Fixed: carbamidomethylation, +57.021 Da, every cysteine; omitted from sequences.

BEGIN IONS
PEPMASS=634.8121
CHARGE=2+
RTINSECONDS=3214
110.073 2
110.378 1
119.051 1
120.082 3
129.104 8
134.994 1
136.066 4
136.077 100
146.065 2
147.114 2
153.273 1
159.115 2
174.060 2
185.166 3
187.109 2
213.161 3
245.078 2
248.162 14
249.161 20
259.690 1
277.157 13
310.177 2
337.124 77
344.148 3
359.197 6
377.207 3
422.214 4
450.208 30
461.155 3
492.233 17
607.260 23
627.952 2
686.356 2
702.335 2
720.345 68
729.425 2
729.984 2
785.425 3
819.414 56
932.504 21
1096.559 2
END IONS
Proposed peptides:
1) [Acetyl]-MYLVIDDETK (confidence 0.99)
Mods: acetylation on the N-terminus
Elemental formula: C56H89N11O20S
Explained intensity: 93%
Bonds covered: 9 of 9
Taxon: Homo sapiens
Neutral mass: 1267.610 Da
Stretches of unproven order: none
Fragment matches: 147.114 (y1+) | 248.162 (y2+) | 377.207 (y3+) | 492.233 (y4+) | 607.260 (y5+) | 720.345 (y6+) | 819.414 (y7+) | 932.504 (y8+) | 174.060 (b1+) | 337.124 (b2+) | 450.208 (b3+) | 129.104 (y1-H2O+) | 359.197 (y3-H2O+) | 702.335 (y6-H2O+) | 146.065 (a1+) | 422.214 (a3+) | 185.166 (internal-LV-CO) | 213.161 (internal-LV) | 245.078 (internal-DE) | 249.161 (internal-YL-CO) | 277.157 (internal-YL) | 344.148 (internal-IDD) | 461.155 (internal-DDET) | 136.077 (Y immonium)

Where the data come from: The specimen is from Homo sapiens. These are HCD spectra.